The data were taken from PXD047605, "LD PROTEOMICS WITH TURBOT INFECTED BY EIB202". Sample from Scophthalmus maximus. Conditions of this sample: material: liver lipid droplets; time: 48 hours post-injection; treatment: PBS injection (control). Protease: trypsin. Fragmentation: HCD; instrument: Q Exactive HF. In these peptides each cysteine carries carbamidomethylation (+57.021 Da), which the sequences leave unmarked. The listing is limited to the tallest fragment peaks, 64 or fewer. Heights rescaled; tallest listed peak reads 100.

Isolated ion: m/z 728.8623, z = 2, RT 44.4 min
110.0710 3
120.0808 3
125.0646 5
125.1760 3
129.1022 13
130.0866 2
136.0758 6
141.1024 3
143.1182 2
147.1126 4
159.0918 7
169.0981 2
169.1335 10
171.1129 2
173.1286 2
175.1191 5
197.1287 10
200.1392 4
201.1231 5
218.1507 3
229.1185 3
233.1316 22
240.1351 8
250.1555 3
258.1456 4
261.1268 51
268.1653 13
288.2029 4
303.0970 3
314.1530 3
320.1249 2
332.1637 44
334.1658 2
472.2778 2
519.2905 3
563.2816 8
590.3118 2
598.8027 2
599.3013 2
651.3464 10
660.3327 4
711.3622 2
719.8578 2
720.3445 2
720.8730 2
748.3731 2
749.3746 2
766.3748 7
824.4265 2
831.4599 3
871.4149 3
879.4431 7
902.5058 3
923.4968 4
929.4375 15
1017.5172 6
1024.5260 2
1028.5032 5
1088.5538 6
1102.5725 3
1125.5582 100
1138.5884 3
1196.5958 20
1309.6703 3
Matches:
- M(ox)LAPVYDAYELR (99%)
Formula: C66H101N15O20S | Precursor mass error: +2.2 ppm | Share of listed intensity explained: 69% | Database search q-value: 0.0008 | Observed mass: 1455.710 Da | Peptide ends: one end was not made by the enzyme | Stretches of unproven order: A8-E10
Matched peaks: 136.0758 = immonium Y | 141.1024 = int(AP-CO) | 169.0981 = int(AP) | 175.1191 = y1+ | 197.1287 = b2-CH4SO+ | 233.1316 = a2+ | 261.1268 = b2+ | 268.1653 = b3-CH4SO+ | 288.2029 = y2+ | 314.1530 = b3-H2O+ | 332.1637 = b3+ | 563.2816 = y9++ | 598.8027 = y10++ | 599.3013 = y10++ isotope | 651.3464 = y5+ | 719.8578 = precursor-H2O++ | 720.3445 = precursor-NH3++ | 766.3748 = y6+ | 929.4375 = y7+ | 1028.5032 = y8+ | 1125.5582 = y9+ | 1196.5958 = y10+ | 1309.6703 = y11+